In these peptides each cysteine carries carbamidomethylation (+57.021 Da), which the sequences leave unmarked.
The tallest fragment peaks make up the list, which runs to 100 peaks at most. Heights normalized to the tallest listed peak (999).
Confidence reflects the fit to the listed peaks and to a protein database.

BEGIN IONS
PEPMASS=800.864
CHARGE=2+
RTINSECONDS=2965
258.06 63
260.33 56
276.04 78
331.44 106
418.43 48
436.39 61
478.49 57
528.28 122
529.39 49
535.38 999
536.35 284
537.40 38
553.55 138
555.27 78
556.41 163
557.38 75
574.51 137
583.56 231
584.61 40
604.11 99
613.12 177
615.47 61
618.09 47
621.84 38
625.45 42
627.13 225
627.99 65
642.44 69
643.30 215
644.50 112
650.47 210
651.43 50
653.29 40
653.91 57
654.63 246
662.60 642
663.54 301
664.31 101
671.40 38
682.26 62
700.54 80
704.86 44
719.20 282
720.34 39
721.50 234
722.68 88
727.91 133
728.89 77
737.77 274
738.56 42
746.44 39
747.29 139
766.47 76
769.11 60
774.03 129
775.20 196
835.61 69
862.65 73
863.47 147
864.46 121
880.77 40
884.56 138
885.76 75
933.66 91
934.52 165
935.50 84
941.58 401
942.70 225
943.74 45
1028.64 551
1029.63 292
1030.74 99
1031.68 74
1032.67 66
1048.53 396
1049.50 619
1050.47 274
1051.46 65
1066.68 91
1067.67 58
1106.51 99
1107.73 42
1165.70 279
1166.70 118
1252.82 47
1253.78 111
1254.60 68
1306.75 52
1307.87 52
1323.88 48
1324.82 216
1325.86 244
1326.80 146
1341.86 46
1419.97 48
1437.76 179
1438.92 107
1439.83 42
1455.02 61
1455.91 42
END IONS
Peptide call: QFCHSGYAN[Deamidated]GFALK
How sure: 99%
Alternative assignments: -
Mods: deamidation on N9
Chemical formula: C72H101N19O21S
Cleavages seen: 10 of 13
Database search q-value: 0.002
Protein's organism: Gallus gallus
Observed mass: 1599.713 Da
Order not shown by the fragments: Q1-C3, L13-K14
Annotation:
260.33  y2
331.44  y3
436.39  b3
478.49  y4
535.38  y5
536.35  y5 13C
555.27  b4-H2O
556.41  b4-NH3
557.38  b4-NH3 13C
574.51  y11-H2O++
583.56  y11++
642.44  b5-H2O
643.30  b5-NH3
644.50  b5-NH3 13C
650.47  y6
651.43  y6 13C
662.60  b12-H2O++
721.50  y7
722.68  y7 13C
727.91  b13++ or y13-H2O++
863.47  b7-NH3
884.56  y8
934.52  b8-NH3
935.50  b8-NH3 13C
941.58  y9
942.70  y9 13C
1028.64  y10
1029.63  y10 13C
1048.53  b9-H2O
1049.50  b9-NH3
1050.47  b9-NH3 13C
1106.51  b10-NH3
1165.70  y11
1166.70  y11 13C
1437.76  b13-NH3
1438.92  b13-NH3 13C

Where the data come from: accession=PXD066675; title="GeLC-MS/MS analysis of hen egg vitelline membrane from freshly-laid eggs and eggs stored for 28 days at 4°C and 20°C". The sample was taken from Gallus gallus. Sample conditions: strain: Lohmann Tradition laying hens; material: egg vitelline membrane; time: 28 days storage; treatment: storage at 20 °C. The protease used was trypsin. The mass spectrometer used for acquisition was LTQ Orbitrap Velos. MS2 resolution: low (0.5 m/z tolerance).